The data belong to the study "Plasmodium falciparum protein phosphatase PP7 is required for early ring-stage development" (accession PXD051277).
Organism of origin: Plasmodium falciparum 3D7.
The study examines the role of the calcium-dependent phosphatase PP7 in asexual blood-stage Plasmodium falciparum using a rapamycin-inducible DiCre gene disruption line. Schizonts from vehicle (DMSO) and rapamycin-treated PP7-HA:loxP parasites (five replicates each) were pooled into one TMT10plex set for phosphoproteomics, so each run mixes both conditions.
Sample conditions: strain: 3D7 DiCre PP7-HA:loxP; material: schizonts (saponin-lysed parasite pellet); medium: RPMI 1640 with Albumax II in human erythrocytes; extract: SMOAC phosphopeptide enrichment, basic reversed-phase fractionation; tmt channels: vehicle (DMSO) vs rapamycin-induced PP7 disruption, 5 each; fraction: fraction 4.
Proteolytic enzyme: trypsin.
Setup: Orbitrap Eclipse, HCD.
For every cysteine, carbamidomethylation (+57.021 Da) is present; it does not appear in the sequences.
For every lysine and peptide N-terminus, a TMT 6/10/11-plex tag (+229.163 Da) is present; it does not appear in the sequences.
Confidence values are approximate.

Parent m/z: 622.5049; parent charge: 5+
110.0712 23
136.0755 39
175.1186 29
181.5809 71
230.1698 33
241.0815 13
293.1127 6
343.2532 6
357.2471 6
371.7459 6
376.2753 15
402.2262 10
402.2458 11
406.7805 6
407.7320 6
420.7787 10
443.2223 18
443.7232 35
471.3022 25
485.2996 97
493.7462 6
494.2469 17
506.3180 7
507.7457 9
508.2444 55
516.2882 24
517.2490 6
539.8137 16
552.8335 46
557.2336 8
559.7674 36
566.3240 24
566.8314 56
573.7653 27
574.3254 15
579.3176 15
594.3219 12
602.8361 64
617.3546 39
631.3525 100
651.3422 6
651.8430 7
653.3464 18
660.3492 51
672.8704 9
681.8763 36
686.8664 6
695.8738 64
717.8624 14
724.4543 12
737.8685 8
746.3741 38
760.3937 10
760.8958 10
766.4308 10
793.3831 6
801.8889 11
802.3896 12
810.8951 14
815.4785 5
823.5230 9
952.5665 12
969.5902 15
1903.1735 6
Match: LLREVEYEEEGDDGS[+79.9663]GVRLHNNIR (almost certain, 99%)
Modifications: phosphorylation on S15; Calculated mass: 3107.4876 Da; Share of listed intensity explained: 57%; Bonds covered: 13 of 23; Taxon: Plasmodium falciparum; Precursor neutral mass: 3107.488 Da; Order not fixed by the main ion series: L2-V5, G11-S15, G16-R18, N22-I23
Assigned peaks:
110.0712: H immonium
136.0755: Y immonium
175.1186: y1
230.1698: whole tag
293.1127: int. EY
343.2532: b1
402.2458: y3
420.7787: b5²⁺
485.2996: b6²⁺
506.3180: int. VRLH
516.2882: y4
539.8137: y9²⁺
566.8314: b7²⁺
574.3254: y10-H3PO4²⁺
602.8361: y11-H3PO4²⁺
631.3525: b8²⁺
653.3464: y5
660.3492: y12-H3PO4²⁺
686.8664: b9-H2O²⁺
695.8738: b9²⁺
717.8624: y13-H3PO4²⁺
724.4543: b4-NH3
746.3741: y14-H3PO4²⁺
760.3937: b10²⁺
760.8958: b10²⁺ M+1
766.4308: y6
810.8951: y15-H3PO4²⁺
823.5230: b5-NH3
952.5665: b6-NH3
969.5902: b6